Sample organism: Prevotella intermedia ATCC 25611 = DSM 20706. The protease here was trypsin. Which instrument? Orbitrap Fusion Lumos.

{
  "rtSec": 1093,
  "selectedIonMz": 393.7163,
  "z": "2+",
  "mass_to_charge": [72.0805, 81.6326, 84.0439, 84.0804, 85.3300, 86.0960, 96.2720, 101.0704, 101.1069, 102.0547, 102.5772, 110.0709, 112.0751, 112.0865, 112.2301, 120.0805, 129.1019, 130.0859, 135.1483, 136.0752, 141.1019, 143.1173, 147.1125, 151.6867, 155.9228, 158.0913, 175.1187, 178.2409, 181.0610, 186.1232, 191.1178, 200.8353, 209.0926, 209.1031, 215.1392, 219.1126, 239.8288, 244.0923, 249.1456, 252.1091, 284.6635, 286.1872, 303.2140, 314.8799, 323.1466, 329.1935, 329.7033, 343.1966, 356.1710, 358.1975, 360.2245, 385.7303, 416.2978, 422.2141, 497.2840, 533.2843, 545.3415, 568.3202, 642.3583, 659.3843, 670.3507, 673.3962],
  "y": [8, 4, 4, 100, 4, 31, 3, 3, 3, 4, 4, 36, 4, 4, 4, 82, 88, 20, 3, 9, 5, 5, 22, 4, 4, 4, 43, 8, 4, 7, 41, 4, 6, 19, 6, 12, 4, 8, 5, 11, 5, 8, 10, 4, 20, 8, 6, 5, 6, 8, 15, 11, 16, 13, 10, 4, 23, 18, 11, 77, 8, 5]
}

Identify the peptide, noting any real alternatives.
AFAHNVK
Probability correct: 95%

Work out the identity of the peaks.
imm(V) = 72.0805; imm(K-NH3) = 84.0804; imm(K) = 101.1069; imm(H) = 110.0709; imm(F) = 120.0805; y1-H2O = 129.1019; y1-NH3 = 130.0859; y1 = 147.1125; a2 = 191.1178; b2 = 219.1126; y4^2 = 249.1456; y5^2 = 284.6635; int AHN = 323.1466; y3-NH3 = 343.1966; int FAH = 356.1710; y6^2 = 358.1975; y3 = 360.2245; int AHNV = 422.2141; y4 = 497.2840; y5 = 568.3202

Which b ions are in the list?
b2.

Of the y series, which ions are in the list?
y1, y3, y4, y5 and y6.

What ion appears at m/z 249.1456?
m/z 249.1456 is y4^2: the last 4 residues (HNVK), charge 2+.